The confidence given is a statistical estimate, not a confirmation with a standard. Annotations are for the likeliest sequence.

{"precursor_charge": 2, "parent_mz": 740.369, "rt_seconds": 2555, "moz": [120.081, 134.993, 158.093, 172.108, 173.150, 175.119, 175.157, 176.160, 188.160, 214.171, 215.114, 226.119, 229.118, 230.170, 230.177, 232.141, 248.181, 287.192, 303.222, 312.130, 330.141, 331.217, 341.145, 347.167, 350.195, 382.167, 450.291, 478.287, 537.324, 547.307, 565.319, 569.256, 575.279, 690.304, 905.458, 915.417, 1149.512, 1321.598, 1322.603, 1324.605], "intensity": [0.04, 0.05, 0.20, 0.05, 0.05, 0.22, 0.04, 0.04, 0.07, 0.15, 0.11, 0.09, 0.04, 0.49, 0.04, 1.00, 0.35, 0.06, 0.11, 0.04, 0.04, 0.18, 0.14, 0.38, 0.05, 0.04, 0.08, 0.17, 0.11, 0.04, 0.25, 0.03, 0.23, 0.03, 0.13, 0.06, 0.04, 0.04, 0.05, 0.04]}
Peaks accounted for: 175.12 y(1); 232.14 y(2); 347.17 y(3); 575.28 y(5); 690.30 y(6); 915.42 y(8); 1149.51 y(10); 331.22 b(1); 478.29 b(2); 565.32 b(3); 905.46 b(6); 158.09 y(1)-NH3; 215.11 y(2)-NH3; 330.14 y(3)-NH3; 547.31 b(3)-H2O; 303.22 a(1); 450.29 a(2); 537.32 a(3); 226.12 int. PQ; 229.12 int. DL; 341.15 int. PQD; 569.26 int. PQDLD; 120.08 F immonium; 230.17 cleaved tag
Peptide: [TMT6plex]-TFSPQDLDDGR 0.99
Mods: a TMT 6/10/11-plex tag on the N-terminus
Molecular formula: C60[13C]4H99N16[15N]O23
Calculated monoisotopic mass: 1478.7204 Da
Matched intensity: 78%
Cleavages seen: 8 of 10
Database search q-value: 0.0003
From protein: Small ribosomal subunit protein mS39 (Ptcd3, Q14C51)
Taxon: Mus musculus
Residues the ladder does not order: P4-Q5, L7-D8

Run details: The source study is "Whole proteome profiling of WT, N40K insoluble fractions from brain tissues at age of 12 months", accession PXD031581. The sample was sourced from Mus musculus. Recorded for this sample: run type: fraction series; material: hippocampus; time: 12 months of age; extract: RIPA-insoluble fraction (8 M urea, 2% SDS); tmt mix: wild type and N40K transgenic; fraction: 32. The protein sample was treated with trypsin for digestion. The fragmentation method was HCD, and the measurements were made on Q Exactive HF.